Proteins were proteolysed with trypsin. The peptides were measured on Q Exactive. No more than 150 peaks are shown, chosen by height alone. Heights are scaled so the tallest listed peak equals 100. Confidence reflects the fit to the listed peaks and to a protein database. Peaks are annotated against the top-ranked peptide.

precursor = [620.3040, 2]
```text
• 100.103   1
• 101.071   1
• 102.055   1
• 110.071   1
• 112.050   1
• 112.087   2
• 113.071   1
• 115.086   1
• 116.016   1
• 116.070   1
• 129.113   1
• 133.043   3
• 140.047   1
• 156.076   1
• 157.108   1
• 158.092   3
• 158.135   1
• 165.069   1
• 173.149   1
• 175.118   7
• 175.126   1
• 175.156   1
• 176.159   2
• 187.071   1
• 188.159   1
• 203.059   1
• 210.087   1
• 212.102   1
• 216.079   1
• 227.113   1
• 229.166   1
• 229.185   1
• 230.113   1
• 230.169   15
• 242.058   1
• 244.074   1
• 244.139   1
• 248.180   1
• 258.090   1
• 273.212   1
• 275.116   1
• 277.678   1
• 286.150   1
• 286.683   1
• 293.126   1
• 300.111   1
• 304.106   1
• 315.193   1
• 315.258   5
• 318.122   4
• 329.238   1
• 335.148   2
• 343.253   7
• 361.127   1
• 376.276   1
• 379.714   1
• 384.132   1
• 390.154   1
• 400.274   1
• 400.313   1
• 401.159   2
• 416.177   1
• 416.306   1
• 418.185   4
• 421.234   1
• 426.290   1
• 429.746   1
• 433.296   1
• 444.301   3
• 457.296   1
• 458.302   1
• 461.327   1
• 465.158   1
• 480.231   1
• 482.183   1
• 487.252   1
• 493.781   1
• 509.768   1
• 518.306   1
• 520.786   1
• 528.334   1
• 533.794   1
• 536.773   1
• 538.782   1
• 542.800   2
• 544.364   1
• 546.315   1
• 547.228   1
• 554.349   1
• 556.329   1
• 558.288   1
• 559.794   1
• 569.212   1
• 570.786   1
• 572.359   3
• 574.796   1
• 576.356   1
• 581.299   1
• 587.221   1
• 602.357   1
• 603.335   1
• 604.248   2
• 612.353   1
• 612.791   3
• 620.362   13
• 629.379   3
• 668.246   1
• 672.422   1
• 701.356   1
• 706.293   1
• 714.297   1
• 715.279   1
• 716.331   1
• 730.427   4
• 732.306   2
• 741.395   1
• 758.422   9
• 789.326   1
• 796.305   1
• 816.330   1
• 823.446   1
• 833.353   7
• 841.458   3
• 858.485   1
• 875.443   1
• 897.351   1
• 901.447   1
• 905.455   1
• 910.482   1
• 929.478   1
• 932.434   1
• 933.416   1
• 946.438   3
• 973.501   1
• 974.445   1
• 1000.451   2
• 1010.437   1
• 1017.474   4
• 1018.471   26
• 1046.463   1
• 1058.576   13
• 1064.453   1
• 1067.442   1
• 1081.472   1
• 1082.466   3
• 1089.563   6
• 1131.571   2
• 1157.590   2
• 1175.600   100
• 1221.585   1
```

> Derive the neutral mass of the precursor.
Neutral mass = 2 × (m/z − 1.00728) = 1238.593 Da.

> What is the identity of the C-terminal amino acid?
The residue is arginine (R).

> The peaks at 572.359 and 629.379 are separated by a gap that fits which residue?
Difference 57.020, in line with glycine (G) (residue mass 57.021).

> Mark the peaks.
101.071 immonium Q
102.055 immonium E
112.087 immonium R-NH3
129.113 immonium R
133.043 immonium C(cam)
157.108 y1-H2O
158.092 y1-NH3
175.118 y1
230.169 cleaved tag
315.258 a1
318.122 y2-NH3
335.148 y2
343.253 b1
416.306 a2
418.185 y3-CH4SO
426.290 b2-H2O
444.301 b2
465.158 y3-NH3
482.183 y3
544.364 a3
547.228 y4-CH4SO
554.349 b3-H2O
572.359 b3
604.248 y5-CH4SO
612.353 b4-NH3
629.379 b4
668.246 y5
730.427 a5
732.306 y6-CH4SO
741.395 b5-NH3
758.422 b5
796.305 y6
833.353 y7-CH4SO
841.458 b6-CH4SO
897.351 y7
905.455 b6

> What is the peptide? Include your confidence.
(tmt)-LTQGEM(ox)C(cam)R
Conf.: firm
Other contenders: none close